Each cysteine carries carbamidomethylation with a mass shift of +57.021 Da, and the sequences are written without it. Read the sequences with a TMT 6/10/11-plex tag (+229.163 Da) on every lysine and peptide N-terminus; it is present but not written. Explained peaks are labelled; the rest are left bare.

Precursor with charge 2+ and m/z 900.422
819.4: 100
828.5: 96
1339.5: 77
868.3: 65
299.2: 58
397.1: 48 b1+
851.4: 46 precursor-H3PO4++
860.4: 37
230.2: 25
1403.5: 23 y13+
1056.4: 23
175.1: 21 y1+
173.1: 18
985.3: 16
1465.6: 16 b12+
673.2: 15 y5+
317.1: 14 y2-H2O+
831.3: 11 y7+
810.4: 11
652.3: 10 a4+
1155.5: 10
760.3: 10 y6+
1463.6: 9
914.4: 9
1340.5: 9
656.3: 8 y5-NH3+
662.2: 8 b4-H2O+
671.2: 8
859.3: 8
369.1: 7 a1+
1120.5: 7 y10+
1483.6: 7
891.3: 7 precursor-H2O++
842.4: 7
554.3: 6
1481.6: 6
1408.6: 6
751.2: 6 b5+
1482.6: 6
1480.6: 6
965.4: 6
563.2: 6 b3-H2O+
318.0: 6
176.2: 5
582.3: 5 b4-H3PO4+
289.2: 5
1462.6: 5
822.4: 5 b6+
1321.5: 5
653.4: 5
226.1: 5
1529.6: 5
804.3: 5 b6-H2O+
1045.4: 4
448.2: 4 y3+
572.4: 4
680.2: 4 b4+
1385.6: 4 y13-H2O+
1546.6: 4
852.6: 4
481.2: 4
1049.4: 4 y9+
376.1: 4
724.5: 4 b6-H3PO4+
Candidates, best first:
1. S[Phospho]PSVAAM[Oxidation]ASPQLCR (confidence 99%)
Bonds covered: 10 of 13
Measured neutral mass: 1798.829 Da
Stretches of unproven order: P2-V4, P10-Q11

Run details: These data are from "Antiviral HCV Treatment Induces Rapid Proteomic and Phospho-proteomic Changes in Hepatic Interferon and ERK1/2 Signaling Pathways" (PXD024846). Sample: Homo sapiens. The sample: material: liver biopsy; clinical group: chronic hepatitis C virus infection; treatment: before and after direct-acting antiviral therapy mixed in TMT plex. Run on Orbitrap Fusion. MS2 resolution: low (0.5 m/z tolerance).